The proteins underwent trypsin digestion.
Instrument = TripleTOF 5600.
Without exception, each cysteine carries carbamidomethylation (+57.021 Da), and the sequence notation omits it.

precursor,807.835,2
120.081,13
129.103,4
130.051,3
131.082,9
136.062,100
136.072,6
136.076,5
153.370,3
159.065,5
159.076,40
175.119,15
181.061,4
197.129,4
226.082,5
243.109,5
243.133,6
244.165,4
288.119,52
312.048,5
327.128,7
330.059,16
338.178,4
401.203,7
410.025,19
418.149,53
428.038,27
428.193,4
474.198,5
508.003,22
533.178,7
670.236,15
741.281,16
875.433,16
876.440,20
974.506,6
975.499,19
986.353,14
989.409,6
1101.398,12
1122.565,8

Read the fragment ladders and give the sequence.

The precursor has m/z 807.835 and charge 2+, which gives a neutral mass of 1613.655 Da.

Start at 19.018 (water plus a proton) and follow the y series from the C-terminus:
y1 175.119: +156.101 = R
y2 418.149: +243.030 = Y(+79.97)
y3 533.178: +115.029 = D
y4 670.236: +137.058 = H
y5 741.281: +71.045 = A
y7 986.353: +245.072 = a gap that fits M + N (order open)
y8 1101.398: +115.045 = D
Step from the final y ion to the whole peptide (MH+): 513.26 = a gap that this step does not resolve

b series read N-terminus first; origin at a proton (1.007):
b2 159.076: +158.069 = a gap that fits A + S, or G + T (order open)
b3 288.119: +129.043 = E
b4 401.203: +113.084 = L/I

Across the two ladders, b 401.203 to the complement of y 1101.398: 113.07 = L/I

Sequence with mass gaps: {158.069}ELLD{245.072}AHDY[Phospho]R. Leu and Ile weigh the same, so both are written L.

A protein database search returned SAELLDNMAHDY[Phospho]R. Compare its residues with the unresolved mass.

SA weighs 158.069, for the gap of 158.069.
NM weighs 245.083, for the gap of 245.072.
The whole peptide comes to 1613.655 Da, against 1613.655 measured.

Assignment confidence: confident, 99%
Interpreted peaks: 175.119 -> y1 +R, 418.149 -> y2 +Y[Phospho], 533.178 -> y3 +D, 670.236 -> y4 +H, 741.281 -> y5 +A, 986.353 -> y7 +NM, 1101.398 -> y8 +D, 159.076 -> b2 +SA, 288.119 -> b3 +E, 401.203 -> b4 +L, 131.082 -> a2, 243.133 -> internal-EL, 136.076 -> Imm-Y